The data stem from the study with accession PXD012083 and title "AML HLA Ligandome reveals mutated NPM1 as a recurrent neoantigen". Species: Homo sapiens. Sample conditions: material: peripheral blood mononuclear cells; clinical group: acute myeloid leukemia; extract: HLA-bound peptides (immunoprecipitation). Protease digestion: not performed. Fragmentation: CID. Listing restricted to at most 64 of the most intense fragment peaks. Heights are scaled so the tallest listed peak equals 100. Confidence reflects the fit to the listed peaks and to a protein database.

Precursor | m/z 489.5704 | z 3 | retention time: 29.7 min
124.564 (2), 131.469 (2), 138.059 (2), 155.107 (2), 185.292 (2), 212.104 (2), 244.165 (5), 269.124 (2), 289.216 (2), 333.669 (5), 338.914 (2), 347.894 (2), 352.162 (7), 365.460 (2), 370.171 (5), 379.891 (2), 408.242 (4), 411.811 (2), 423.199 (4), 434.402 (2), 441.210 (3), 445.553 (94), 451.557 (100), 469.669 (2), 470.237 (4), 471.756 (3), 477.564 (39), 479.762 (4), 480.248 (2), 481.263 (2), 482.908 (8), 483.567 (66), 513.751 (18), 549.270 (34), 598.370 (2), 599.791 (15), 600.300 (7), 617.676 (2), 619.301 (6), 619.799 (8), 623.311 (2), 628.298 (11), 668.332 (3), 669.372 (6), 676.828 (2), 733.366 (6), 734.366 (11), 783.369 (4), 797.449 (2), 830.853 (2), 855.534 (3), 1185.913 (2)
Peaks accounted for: 783.369 (y(7)), 470.237 (y(8)²⁺ +R), 513.751 (y(9)²⁺ +S), 549.270 (y(10)²⁺ +A), 628.298 (y(12)²⁺ +GT), 676.828 (y(13)²⁺ +P), 451.557 (y(13)³⁺), 212.104 (b(3) +GGP), 269.124 (b(4) +G), 370.171 (b(5) +T), 441.210 (b(6) +A), 599.791 (b(13)²⁺), 619.301 (y(12)-H2O²⁺), 619.799 (y(12)-NH3²⁺), 352.162 (b(5)-H2O), 423.199 (b(6)-H2O), 333.669 (b(8)-H2O²⁺), 483.567 (prec-H2O³⁺)
Peptide call: GGPGTASRPSSSRSY (prob. 0.99)
PTMs: none
Theoretical neutral mass: 1465.6910 Da
Bonds covered: 8 of 14
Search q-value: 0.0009
Protein match: Vimentin (VIM, P08670)
Measured neutral mass: 1465.689 Da
Stretches of unproven order: P9-R13, S14-Y15